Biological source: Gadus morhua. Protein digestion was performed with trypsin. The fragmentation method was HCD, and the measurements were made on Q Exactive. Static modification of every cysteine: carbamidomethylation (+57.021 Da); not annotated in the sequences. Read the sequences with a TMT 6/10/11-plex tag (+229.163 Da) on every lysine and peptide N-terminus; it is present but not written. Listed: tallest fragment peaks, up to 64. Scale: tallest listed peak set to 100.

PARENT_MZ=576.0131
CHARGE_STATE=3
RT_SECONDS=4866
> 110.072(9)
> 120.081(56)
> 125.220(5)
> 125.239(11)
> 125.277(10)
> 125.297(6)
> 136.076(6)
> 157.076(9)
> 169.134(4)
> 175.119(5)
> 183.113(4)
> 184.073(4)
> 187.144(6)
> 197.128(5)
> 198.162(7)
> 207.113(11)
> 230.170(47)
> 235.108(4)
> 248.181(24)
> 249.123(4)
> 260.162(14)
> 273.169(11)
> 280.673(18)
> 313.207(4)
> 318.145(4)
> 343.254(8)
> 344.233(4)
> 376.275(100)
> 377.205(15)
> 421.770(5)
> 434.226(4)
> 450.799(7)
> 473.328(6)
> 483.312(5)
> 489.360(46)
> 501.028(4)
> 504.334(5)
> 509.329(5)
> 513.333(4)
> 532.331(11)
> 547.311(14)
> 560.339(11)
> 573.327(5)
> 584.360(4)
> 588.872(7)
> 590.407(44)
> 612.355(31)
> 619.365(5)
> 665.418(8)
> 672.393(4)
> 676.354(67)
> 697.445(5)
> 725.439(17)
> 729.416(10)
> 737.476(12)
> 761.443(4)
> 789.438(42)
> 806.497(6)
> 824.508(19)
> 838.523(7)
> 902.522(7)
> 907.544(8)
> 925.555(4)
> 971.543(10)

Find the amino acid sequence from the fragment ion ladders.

The precursor's neutral mass is 1725.017 Da, given m/z 576.0131 and charge 3+.

Reading from the C-terminal end, the y series starts at water plus a proton (19.018):
y1 376.275: +357.257 = K(+229.16)
y2 489.360: +113.085 = L/I
y3 590.407: +101.047 = T
y4 737.476: +147.069 = F
y5 824.508: +87.032 = S
Between the last y ion and the whole peptide (MH+): 901.52 = an unassigned stretch

b series read N-terminus first; origin at a proton (1.007):
b1 377.205: +376.198 = M(+15.99) with the terminal +229.16
b2 434.226: +57.021 = G
b3 547.311: +113.085 = L/I
b4 676.354: +129.043 = E
b5 789.438: +113.084 = L/I
b6 902.522: +113.084 = L/I

We match the spectrum to M(+15.99)GIEILSFTIK, calculated mass 1725.015 Da. Telling L from I takes more than these masses.

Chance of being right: 99%
Fragment annotation: {"imm F": 120.08, "SF-CO internal": 207.11, "whole tag": 230.17, "SF internal": 235.11, "FT internal": 249.12, "y1": 376.28, "b1": 377.21, "b2": 434.23, "b3-CH4SO": 483.31, "y2": 489.36, "b3": 547.31, "y3": 590.41, "b4-CH4SO": 612.36, "b4": 676.35, "b5-CH4SO": 725.44, "y4": 737.48, "a5": 761.44, "b5": 789.44, "y5-H2O": 806.50, "y5": 824.51, "b6-CH4SO": 838.52, "b6": 902.52, "b7-CH4SO": 925.56, "b7-H2O": 971.54}